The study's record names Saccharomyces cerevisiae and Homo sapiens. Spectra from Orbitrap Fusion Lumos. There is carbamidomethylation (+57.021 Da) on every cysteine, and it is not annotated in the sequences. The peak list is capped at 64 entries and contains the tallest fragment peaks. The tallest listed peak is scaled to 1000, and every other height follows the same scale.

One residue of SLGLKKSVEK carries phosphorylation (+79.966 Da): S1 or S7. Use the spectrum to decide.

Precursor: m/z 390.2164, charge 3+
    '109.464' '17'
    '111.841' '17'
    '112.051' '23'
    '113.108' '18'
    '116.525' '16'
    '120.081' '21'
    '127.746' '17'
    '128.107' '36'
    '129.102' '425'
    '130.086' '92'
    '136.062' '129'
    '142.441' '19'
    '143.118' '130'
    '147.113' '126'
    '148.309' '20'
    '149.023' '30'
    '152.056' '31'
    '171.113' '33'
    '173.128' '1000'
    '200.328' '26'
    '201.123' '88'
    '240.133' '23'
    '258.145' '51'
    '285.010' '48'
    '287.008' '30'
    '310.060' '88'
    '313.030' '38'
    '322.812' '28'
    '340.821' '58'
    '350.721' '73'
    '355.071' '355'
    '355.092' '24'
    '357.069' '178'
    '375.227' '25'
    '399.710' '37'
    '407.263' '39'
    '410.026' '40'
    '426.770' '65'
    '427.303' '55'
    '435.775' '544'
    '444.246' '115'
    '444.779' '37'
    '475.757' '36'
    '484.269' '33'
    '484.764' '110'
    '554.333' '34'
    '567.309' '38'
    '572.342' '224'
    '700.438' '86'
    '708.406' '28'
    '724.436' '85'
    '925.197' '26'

It is on S7, making the peptide SLGLKKS[Phospho]VEK. Checked against b2 at 201.123, y6++ at 399.710 and y8++ at 484.764: S7 fits, no fit for S1.

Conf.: 0.99
Assignments: 173.128 [a2], 435.775 [y8-H3PO4++], 129.102 [y1-H2O], 572.342 [y5-H3PO4], 143.118 [int(LG-CO)], 147.113 [y1], 444.246 [y4-H3PO4], 484.764 [y8++], 130.086 [y1-NH3], 201.123 [b2], 700.438 [y6-H3PO4], 350.721 [y6-H3PO4++], 427.303 [int(GLKK)], 258.145 [b3], 407.263 [y7-H3PO4++], 399.710 [y6++], 475.757 [y8-H2O++], 171.113 [int(LG)], 375.227 [y3], 240.133 [b3-H2O]